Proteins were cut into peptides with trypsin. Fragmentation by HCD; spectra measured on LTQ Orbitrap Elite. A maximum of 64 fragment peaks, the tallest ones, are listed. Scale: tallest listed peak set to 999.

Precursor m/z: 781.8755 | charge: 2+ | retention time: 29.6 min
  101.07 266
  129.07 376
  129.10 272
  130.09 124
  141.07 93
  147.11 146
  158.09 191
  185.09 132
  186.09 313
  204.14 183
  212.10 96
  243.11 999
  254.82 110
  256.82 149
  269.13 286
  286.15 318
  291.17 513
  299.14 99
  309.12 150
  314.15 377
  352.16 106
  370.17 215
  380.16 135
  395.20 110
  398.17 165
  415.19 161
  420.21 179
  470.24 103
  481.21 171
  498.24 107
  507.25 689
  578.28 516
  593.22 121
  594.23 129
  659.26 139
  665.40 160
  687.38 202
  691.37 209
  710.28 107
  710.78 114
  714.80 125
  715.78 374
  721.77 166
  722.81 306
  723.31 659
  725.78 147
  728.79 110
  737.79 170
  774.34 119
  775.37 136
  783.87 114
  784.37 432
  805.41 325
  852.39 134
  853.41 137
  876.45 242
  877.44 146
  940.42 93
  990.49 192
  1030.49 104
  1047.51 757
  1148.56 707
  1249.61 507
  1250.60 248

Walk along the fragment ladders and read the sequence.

For precursor m/z 781.8755 and charge 2+: neutral mass 1561.736 Da.

Reading from the C-terminal end, the y series starts at water plus a proton (19.018):
y1 147.11: +128.09 = K
y2 204.14: +57.03 = G
y3 291.17: +87.03 = S
y4 420.21: +129.04 = E
y5 507.25: +87.04 = S
y6 578.28: +71.03 = A
y7 691.37: +113.09 = L/I
y8 805.41: +114.04 = N
y9 876.45: +71.04 = A
y10 990.49: +114.04 = N
y11 1047.51: +57.02 = G
y12 1148.56: +101.05 = T
y13 1249.61: +101.05 = T
Subtract the last y ion from the whole peptide (MH+): 313.13 = residues not identified by this step

The b series is read from the N-terminus and starts from a proton (1.007):
b ion 129.07: +128.06 = a gap (could be Q, or A + G, in either order)
b ion 243.11: +114.04 = N
b ion 314.15: +71.04 = A
b ion 415.19: +101.04 = T

Result: {128.06}NATTGNANLASESGK, incomplete where a mass is shown. Leu and Ile weigh the same, so both are written L.

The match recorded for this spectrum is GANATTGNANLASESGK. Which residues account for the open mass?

128.06: GA, 128.059 by calculation
The peptide's calculated mass is 1561.733 Da.

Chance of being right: 0.99
Assignments:
ion	m/z
y1	147.11
y2	204.14
y3	291.17
y4	420.21
y5	507.25
y6	578.28
y7	691.37
y8	805.41
y9	876.45
y10	990.49
y11	1047.51
y12	1148.56
y13	1249.61
b2	129.07
b3	243.11
b4	314.15
b5	415.19
y1-H2O	129.10
y1-NH3	130.09
y11-NH3	1030.49
b5-NH3	398.17
b6-H2O	498.24
a2	101.07
a4	286.15
int. AN-CO	158.09
int. AN	186.09